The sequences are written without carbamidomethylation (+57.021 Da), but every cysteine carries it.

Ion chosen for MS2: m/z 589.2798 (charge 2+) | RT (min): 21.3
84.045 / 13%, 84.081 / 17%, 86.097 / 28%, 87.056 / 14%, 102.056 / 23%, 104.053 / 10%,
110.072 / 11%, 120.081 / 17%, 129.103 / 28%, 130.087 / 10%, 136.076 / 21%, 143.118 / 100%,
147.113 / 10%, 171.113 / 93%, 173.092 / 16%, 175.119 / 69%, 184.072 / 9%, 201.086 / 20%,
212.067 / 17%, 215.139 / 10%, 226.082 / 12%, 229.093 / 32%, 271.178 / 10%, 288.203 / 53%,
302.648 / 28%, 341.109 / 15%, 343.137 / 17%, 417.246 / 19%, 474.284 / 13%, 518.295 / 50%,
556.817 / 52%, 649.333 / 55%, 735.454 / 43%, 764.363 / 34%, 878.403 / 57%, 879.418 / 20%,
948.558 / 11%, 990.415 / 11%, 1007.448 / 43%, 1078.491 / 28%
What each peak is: 84.045 = imm(E-H2O), 86.097 = imm(L/I), 87.056 = imm(N), 102.056 = imm(E), 104.053 = imm(M), 143.118 = a2, 171.113 = b2, 173.092 = int(AE-CO), 175.119 = y1, 201.086 = int(AE), 271.178 = y2-NH3, 288.203 = y2, 417.246 = y3, 518.295 = y4, 649.333 = y5, 764.363 = y6, 878.403 = y7, 990.415 = y8-NH3, 1007.448 = y8, 1078.491 = y9
Best candidate: VAENDMTELR (prob. 0.99)
Mods: none
Chemical formula: C47H80N14O19S
Bond coverage: 9 of 9
Protein match: XK-related protein (EmuJ_000096100, A0A087VYK4)
Position in protein: 224-233
Order not fixed by the main ion series: none

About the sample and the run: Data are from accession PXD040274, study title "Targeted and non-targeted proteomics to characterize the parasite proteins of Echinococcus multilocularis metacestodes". Sampled organism(s): Echinococcus multilocularis. The study characterises the proteome of in vitro grown Echinococcus multilocularis metacestodes, comparing vesicle tissue, vesicle fluid and conditioned culture medium, plus vesicle fluid from infected mice, and uses targeted proteomics to follow uptake of HA-tagged antigen B subunits. Experimental condition: material: metacestode vesicle tissue; method: nanoLC C18, Q Exactive, data-dependent label-free. The proteins were cleaved with trypsin. Frag. method: HCD.